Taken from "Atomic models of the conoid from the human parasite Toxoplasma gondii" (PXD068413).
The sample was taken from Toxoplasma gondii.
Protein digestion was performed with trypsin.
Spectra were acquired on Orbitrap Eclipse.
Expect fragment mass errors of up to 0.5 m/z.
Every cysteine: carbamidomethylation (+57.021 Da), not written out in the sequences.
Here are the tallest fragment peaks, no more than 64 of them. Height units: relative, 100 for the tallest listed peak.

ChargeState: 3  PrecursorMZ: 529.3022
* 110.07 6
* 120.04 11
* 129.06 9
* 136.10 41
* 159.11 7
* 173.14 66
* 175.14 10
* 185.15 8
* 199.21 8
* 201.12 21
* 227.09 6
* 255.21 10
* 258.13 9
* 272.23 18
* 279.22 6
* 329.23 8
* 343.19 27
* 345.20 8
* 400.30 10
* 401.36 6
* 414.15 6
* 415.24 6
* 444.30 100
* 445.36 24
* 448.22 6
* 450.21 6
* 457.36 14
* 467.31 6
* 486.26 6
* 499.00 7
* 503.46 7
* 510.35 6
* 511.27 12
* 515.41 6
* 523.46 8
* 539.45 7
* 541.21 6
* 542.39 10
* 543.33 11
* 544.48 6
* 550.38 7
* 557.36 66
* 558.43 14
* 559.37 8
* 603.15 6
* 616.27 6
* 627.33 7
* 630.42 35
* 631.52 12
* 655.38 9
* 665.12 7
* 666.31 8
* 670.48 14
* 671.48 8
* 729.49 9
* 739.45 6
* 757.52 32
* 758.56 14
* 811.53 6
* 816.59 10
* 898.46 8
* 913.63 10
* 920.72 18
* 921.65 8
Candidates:
* QSLSGSLPSVSVVGLR [almost certain]
PTMs: none
Elemental formula: C68H120N20O23
Calculated mass: 1584.8835 Da
Precursor mass error: +0.8 ppm
Matched intensity: 47%
Backbone bonds with an ion: 10 of 15
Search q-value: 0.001
Order not fixed by the main ion series: Q1-L3, S4-G5, S6-L7, G14-L15
Fragment annotation:
m/z 175.14: y1
m/z 345.20: y3
m/z 173.14: y3²⁺
m/z 444.30: y4
m/z 543.33: y5
m/z 272.23: y5²⁺
m/z 630.42: y6
m/z 729.49: y7
m/z 816.59: y8
m/z 913.63: y9
m/z 457.36: y9²⁺
m/z 557.36: y11²⁺
m/z 329.23: b3
m/z 655.38: b7-H2O
m/z 523.46: prec-H2O³⁺
m/z 445.36: y4 iso1
m/z 631.52: y6 iso1